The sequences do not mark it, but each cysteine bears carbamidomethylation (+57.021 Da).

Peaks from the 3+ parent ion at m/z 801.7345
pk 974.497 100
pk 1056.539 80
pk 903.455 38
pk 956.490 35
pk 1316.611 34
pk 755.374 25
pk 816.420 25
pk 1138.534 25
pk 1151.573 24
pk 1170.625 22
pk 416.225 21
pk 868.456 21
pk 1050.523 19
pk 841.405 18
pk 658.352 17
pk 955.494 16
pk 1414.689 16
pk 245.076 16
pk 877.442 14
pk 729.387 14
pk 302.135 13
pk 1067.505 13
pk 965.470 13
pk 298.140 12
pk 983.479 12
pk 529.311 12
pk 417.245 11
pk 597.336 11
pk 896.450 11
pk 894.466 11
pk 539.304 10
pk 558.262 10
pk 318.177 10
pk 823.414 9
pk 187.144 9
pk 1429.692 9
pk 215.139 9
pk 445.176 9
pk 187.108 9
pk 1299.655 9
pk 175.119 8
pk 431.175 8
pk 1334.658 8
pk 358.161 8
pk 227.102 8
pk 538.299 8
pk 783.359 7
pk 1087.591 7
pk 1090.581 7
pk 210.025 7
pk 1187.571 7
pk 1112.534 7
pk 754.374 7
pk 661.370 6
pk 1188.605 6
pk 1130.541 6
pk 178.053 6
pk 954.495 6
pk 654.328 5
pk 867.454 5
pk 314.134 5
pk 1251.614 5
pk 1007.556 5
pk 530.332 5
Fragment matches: 187.108 = y2-NH3+ | 314.134 = int PSE | 318.177 = y3+ | 417.245 = y4+ | 445.176 = int PSEM | 530.332 = y5+ | 558.262 = int PSEMI | 661.370 = y6+ | 754.374 = y14++ | 783.359 = b8+ | 868.456 = a9+ | 877.442 = y8+ | 896.450 = b9+ | 956.490 = y9-H2O+ | 965.470 = b10-H2O+ | 974.497 = y9+ | 983.479 = b10+ | 1087.591 = y10+ | 1112.534 = b11-H2O+ | 1130.541 = b11+ | 1187.571 = b12+ | 1316.611 = b13+ | 1429.692 = b14+
Peptide: IATGTHSDLSFGELPSEMIVNGK
Probability correct: 0.70
Competing matches: none close

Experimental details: Species listed for the study: Chlamydomonas reinhardtii and Saccharomyces cerevisiae. The study asks how the ER membrane protein Ema19 affects the fate of mitochondrial precursor proteins that fail to be imported in yeast. Sample details: material: cell lysate; medium: full medium with 2% glucose; extract: GFP-Trap co-immunoprecipitation, on-bead tryptic digest. Peptides were produced with trypsin as the protease. Acquisition was done on Q Exactive HF. Fragment m/z values are singly charged equivalents where a charge could be assigned, and as recorded otherwise.